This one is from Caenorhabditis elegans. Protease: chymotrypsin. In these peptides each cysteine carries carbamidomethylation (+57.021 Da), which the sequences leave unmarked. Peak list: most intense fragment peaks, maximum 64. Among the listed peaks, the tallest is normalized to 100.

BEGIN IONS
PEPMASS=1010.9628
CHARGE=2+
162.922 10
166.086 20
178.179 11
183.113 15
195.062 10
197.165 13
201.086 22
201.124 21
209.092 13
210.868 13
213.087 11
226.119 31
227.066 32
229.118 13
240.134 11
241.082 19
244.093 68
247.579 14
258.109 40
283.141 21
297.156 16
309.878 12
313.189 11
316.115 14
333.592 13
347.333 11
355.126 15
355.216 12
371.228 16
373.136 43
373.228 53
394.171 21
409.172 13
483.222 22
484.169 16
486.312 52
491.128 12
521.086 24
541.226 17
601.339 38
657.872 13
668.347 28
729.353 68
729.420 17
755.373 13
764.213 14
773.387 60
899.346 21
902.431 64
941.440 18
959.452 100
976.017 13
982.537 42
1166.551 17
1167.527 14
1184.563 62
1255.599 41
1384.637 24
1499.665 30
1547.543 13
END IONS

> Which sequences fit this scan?
#1 KMIIDGDEGPQAEDQEVF (very high, 99%)

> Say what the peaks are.
y1 = 166.086, int. AE = 201.086, int. ID-CO = 201.124, int. PQ = 226.119, int. ID = 229.118, int. DQ = 244.093, int. QE = 258.109, int. GPQ = 283.141, int. PQA = 297.156, int. AED = 316.115, int. EDQ-H2O = 355.126, b3-H2O = 355.216, int. EDQ = 373.136, b3 = 373.228, b4 = 486.312, int. PQAED = 541.226, b5 = 601.339, b7-H2O = 755.373, b7 = 773.387, b8 = 902.431, b9-H2O = 941.440, b9 = 959.452, b11-H2O = 1166.551, b11-NH3 = 1167.527, b11 = 1184.563, b12 = 1255.599, b13 = 1384.637, b14 = 1499.665

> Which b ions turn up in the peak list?
b3, b4, b5, b7, b8, b9, b11, b12, b13 and b14.

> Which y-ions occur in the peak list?
y1.

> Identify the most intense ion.
Peak m/z 959.452 -> b9: the first 9 residues (KMIIDGDEG), charge 1+.